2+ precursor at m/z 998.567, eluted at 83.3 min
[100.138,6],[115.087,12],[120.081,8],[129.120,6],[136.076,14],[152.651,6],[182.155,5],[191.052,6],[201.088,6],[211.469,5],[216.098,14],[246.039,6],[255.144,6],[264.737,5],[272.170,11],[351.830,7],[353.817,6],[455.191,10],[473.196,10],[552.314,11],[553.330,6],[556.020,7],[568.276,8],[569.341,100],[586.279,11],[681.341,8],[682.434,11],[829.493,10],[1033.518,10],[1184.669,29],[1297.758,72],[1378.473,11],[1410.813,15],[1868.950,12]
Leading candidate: NTAADLIINQLFIPSLPR (almost certain)
Modified residues: none | Molecular formula: C91H150N24O26 | Order not fixed by the main ion series: N1-T2, A3-D5, N9-L11, P14-L16, P17-R18
Matched peaks: y2 272.170, y5 569.341, y6 682.434, y7 829.493, y10 1184.669, y11 1297.758, b2 216.098, b5 473.196, b6 586.279, y2-NH3 255.144, y5-NH3 552.314, b5-H2O 455.191, b6-H2O 568.276, imm. F 120.081

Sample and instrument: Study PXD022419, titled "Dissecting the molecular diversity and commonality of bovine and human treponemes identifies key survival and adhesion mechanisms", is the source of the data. Sample conditions: material: cell pellet. The digestion used trypsin. The data come from Q Exactive.